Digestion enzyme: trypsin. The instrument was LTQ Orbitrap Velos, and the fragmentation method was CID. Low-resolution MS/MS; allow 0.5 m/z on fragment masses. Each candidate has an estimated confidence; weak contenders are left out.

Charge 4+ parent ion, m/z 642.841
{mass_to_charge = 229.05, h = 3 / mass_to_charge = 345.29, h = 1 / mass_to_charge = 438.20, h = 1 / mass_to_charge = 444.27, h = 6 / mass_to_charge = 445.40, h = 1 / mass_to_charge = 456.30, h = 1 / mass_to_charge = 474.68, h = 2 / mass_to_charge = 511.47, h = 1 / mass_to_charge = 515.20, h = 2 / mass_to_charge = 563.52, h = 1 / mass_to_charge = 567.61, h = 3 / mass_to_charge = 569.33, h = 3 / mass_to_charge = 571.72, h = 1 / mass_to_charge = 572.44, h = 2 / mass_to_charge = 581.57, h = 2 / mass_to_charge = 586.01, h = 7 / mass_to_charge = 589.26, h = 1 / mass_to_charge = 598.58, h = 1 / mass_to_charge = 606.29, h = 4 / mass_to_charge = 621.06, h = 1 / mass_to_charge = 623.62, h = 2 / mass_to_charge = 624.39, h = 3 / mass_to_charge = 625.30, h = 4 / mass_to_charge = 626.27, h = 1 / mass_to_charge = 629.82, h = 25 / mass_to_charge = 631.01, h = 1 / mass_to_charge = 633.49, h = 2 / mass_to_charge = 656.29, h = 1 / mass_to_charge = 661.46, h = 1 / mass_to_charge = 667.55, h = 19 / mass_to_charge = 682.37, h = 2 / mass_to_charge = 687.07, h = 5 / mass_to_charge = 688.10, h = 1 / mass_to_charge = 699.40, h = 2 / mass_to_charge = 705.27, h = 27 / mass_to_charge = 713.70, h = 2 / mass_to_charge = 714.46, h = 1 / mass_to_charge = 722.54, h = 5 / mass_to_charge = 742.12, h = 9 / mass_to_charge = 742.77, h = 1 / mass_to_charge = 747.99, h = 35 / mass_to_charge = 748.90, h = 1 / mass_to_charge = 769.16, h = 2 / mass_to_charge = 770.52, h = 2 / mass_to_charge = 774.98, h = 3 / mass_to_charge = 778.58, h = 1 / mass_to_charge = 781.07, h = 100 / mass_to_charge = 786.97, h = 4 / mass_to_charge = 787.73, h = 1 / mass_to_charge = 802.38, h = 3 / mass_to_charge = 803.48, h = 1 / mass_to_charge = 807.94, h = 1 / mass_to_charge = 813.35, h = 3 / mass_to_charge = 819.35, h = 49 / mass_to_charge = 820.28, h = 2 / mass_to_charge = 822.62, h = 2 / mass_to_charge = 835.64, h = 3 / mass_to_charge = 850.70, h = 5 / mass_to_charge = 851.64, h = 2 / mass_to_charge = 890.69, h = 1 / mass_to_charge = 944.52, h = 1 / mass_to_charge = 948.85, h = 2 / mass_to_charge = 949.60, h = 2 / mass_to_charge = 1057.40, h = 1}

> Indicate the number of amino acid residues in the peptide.
The peptide has 24 residues.

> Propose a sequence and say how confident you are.
LDVQLIADKEADDLVKGGEDVPTK
Posterior probability: 0.99

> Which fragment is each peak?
{"229.05": "b2", "444.27": "y4", "445.40": "y4+i", "569.33": "b5", "629.82": "y12^2 or y18^3", "667.55": "y19^3", "682.37": "b6", "687.07": "y13^2", "722.54": "y14^2", "747.99": "y21^3", "781.07": "y22^3", "786.97": "y15^2", "802.38": "y8", "803.48": "y8+i", "819.35": "y23^3"}

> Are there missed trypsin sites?
n = 2; after K9 and K16.

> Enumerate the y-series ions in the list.
y4, y8, y13, y14, y15, y19, y21, y22 and y23.